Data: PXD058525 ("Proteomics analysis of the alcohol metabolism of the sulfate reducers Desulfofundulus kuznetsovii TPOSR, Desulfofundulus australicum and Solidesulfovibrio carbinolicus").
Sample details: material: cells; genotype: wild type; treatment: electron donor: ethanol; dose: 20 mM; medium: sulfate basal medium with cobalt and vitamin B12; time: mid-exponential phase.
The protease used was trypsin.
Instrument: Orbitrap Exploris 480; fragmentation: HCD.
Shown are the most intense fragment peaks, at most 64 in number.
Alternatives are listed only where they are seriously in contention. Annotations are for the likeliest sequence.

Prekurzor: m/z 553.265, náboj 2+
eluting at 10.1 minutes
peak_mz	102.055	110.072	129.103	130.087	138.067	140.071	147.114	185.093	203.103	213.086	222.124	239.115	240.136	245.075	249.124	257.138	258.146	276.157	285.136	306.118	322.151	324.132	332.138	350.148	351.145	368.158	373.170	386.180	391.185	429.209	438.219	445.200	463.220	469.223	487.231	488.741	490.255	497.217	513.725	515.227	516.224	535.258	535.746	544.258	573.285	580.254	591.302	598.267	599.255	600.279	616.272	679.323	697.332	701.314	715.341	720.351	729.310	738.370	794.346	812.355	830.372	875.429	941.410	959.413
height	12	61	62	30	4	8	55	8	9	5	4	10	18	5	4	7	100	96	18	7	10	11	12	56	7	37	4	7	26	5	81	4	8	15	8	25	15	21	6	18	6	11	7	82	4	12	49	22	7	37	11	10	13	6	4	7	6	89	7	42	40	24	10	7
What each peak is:
a(1)	102.06
immonium H	110.07
y(1)-H2O	129.10
y(1)-NH3	130.09
y(1)	147.11
a(2)	203.10
b(2)-H2O	213.09
int TH	239.12
int FT	249.12
y(2)-H2O	258.15
y(2)	276.16
int HF	285.14
b(3)-H2O	350.15
b(3)	368.16
y(3)-H2O	373.17
y(3)	391.19
y(7)-H2O²⁺	429.21
y(7)²⁺	438.22
int FTVD	463.22
a(4)	487.23
y(8)²⁺	488.74
y(4)	490.26
b(4)-H2O	497.22
b(4)	515.23
precursor-H2O²⁺	544.26
y(5)-H2O	573.29
y(5)	591.30
b(5)-H2O	598.27
b(5)	616.27
b(6)-H2O	697.33
b(6)	715.34
y(6)	738.37
b(7)-H2O	812.36
b(7)	830.37
y(7)	875.43
b(8)-H2O	941.41
b(8)	959.41
Likeliest peptide: ETHFTVDEK
Estimated confidence: 0.99
Chemical formula: C48H72N12O18 | Calculated mass: 1104.5088 Da | Bonds covered: 8 of 8 | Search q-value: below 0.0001 | Source protein: Protein translocase subunit SecA (secA, A0A4P6HRF0) | Protein positions: 249-257 | Neutral mass: 1104.515 Da | Residues whose order the peaks leave open: none